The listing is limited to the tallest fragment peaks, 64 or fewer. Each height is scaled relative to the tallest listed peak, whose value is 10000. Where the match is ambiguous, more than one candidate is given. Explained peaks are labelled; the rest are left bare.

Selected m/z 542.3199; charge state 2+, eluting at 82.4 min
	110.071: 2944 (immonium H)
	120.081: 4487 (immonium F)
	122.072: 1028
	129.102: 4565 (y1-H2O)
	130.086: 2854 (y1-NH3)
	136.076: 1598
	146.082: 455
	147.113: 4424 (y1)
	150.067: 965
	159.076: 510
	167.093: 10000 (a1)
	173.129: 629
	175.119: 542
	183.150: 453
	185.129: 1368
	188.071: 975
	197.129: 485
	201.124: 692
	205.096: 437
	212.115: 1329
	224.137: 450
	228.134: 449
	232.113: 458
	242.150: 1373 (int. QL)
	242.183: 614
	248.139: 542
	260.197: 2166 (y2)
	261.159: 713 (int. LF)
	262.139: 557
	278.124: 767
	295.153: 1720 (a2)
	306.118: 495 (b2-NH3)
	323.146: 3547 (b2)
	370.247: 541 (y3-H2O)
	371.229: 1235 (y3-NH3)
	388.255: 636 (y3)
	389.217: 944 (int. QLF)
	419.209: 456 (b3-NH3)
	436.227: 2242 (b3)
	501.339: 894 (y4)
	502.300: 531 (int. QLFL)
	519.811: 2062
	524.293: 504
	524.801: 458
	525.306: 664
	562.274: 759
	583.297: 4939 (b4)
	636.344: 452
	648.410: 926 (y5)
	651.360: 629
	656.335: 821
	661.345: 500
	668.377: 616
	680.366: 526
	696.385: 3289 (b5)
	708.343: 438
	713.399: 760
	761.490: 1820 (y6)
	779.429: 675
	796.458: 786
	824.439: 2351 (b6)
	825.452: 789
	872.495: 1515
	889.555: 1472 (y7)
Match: [Carbamidomethyl]-HQLFLQLK [75%]; alternatively H[Carbamidomethyl]QLFLQLK [10%]
Same sequence; the site is what is uncertain.
Source protein: G protein pathway suppressor 2 (Gps2, Q921N8)
Taxon: Mus musculus

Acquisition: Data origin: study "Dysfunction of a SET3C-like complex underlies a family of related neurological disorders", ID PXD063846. The material is from Mus musculus. Proteins were subjected to digestion with trypsin. Fragmentation = HCD.